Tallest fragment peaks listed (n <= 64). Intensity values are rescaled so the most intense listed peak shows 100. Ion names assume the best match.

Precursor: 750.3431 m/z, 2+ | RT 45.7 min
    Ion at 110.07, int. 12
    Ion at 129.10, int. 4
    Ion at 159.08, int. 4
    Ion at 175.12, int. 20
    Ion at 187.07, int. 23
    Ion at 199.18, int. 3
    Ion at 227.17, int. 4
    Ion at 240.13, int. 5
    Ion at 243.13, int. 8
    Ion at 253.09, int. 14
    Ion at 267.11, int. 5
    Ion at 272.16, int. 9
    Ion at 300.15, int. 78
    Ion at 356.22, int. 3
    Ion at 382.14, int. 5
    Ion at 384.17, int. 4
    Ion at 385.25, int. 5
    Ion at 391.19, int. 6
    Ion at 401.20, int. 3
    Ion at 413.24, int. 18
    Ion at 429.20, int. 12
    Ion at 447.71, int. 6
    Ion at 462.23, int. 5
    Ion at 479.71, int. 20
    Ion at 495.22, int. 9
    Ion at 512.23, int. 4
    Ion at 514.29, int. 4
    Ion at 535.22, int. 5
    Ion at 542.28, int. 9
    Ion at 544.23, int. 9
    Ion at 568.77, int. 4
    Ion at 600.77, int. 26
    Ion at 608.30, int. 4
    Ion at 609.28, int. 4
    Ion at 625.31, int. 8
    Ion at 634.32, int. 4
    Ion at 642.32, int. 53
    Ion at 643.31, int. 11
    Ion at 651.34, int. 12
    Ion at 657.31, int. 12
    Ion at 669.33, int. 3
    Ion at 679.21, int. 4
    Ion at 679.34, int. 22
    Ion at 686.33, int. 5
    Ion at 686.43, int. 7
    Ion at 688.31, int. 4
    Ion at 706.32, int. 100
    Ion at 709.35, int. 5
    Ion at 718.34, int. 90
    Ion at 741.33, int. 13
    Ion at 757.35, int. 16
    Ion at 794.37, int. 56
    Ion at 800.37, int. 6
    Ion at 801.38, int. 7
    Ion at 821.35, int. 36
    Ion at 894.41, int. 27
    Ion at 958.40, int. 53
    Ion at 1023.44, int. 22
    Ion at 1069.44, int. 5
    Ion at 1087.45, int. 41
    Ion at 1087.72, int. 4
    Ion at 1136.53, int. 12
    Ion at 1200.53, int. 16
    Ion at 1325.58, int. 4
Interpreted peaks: 110.07 is imm(H); 159.08 is a2; 175.12 is y1; 187.07 is b2; 199.18 is int. IL-CO; 227.17 is int. IL; 243.13 is int. EI; 253.09 is int. HD; 267.11 is int. EH; 272.16 is a3; 300.15 is b3; 356.22 is int. EIL; 382.14 is int. EHD; 385.25 is a4; 391.19 is y3; 413.24 is b4; 447.71 is y8-CH4SO^2; 462.23 is y4; 479.71 is y8^2; 495.22 is int. LEHD; 512.23 is y9-CH4SO^2; 514.29 is a5; 535.22 is y9-H2O^2; 542.28 is b5; 544.23 is y9^2; 568.77 is y10-CH4SO^2; 600.77 is y10^2; 625.31 is y11-CH4SO^2; 642.32 is y6-CH4SO; 651.34 is a6; 657.31 is y11^2; 679.34 is b6; 688.31 is y6-H2O; 706.32 is y6; 718.34 is prec-CH4SO^2; 741.33 is prec-H2O^2; 757.35 is y7-CH4SO; 794.37 is b7; 821.35 is y7; 894.41 is y8-CH4SO; 958.40 is y8; 1023.44 is y9-CH4SO; 1069.44 is y9-H2O; 1087.45 is y9; 1136.53 is y10-CH4SO; 1200.53 is y10
Sequences that fit: {"GEILEHDPM[Oxidation]ASER": 0.99}
Molecular formula: C61H98N18O24S
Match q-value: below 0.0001
Order taken from the database: G1-E2, P8-M9, S11-E12

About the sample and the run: Enzyme: trypsin. The peptide ions were fragmented by HCD; the mass spectrometer was Orbitrap Exploris 480.